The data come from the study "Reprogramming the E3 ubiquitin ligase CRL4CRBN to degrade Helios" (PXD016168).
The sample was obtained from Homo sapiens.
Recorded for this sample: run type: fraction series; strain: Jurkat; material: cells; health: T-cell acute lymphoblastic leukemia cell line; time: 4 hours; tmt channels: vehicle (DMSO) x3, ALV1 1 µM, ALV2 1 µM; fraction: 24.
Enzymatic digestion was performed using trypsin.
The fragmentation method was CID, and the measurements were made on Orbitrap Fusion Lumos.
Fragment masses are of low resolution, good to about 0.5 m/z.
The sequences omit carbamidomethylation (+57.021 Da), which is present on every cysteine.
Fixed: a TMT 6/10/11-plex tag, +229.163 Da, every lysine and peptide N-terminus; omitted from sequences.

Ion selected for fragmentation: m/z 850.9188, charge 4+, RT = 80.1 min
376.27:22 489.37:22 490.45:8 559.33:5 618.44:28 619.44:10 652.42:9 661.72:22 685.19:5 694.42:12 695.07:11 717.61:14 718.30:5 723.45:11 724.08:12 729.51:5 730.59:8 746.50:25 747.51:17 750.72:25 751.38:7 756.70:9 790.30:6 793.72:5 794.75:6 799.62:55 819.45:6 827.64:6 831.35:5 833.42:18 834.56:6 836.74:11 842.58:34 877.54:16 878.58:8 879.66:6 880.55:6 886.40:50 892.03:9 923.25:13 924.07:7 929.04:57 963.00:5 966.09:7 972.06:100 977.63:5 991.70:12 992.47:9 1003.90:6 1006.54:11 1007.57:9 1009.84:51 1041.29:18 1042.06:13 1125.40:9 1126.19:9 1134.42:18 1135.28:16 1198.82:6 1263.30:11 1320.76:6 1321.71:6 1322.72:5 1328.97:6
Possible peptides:
- VMETSAQSSGDHQEQHVSVQEMQELK, secure
Molecular formula: C135[13C]8H232N38[15N]2O51S2
Explained intensity: 28%
Backbone bonds with an ion: 13 of 25
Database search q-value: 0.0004
From protein: Nucleoprotein TPR (TPR, P12270)
Position in protein: 1455-1480
Taxon: Homo sapiens
Identified fragments: 376.27: y1, 489.37: y2, 490.45: y2 isotope, 618.44: y3, 619.44: y3 isotope, 723.45: b18+++, 729.51: y4-NH3, 730.59: b12++, 746.50: y4, 756.70: b19+++, 877.54: y5, 878.58: y5 isotope, 923.25: b15++, 991.70: b16++, 1006.54: y6, 1007.57: y6 isotope, 1041.29: b17++, 1126.19: y17++, 1134.42: b19++ or y7, 1320.76: y9